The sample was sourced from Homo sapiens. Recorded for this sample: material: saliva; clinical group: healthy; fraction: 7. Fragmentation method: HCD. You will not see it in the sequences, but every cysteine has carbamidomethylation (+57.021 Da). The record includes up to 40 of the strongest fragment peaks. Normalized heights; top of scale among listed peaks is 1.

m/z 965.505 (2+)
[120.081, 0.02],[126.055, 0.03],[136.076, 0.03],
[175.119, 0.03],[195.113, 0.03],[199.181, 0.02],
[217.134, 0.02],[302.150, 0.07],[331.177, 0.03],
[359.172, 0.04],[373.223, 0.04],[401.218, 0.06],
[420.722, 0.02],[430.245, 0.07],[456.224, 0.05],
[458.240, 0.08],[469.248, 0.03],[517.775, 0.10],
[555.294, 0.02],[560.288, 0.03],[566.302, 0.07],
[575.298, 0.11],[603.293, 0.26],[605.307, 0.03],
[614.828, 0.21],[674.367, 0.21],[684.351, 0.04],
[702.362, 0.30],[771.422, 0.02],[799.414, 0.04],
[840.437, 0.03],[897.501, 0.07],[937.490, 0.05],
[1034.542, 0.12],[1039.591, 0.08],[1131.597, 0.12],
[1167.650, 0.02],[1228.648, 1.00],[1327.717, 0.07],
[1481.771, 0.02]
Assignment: PFGPGFVPPPPPPPYGPGR
P(correct): 99%
Mods: none
Formula: C96H132N22O21
Intensity explained: 85%
Bonds covered: 9 of 18
Protein: Submaxillary gland androgen-regulated protein 3B (SMR3B, P02814)
Position in protein: 40-58
Protein's organism: Homo sapiens
Fragment assignments: y_12 (1228.648), b_7 (702.362), b_6 (603.293), a_7 (674.367), y_12^2 (614.828), y_11 (1131.597), y_10 (1034.542), a_6 (575.298), y_10^2 (517.775), b_3 (302.150), y_13 (1327.717), y_11^2 (566.302), internal-PGFV (401.218), b_5 (456.224), y_9 (937.490), b_7-H2O (684.351), internal-FGPG (359.172), b_8 (799.414), y_9^2 (469.248), y_1 (175.119), y_8 (840.437), immonium Y (136.076), internal-PP (195.113), a_8 (771.422), immonium F (120.081), a_2 (217.134)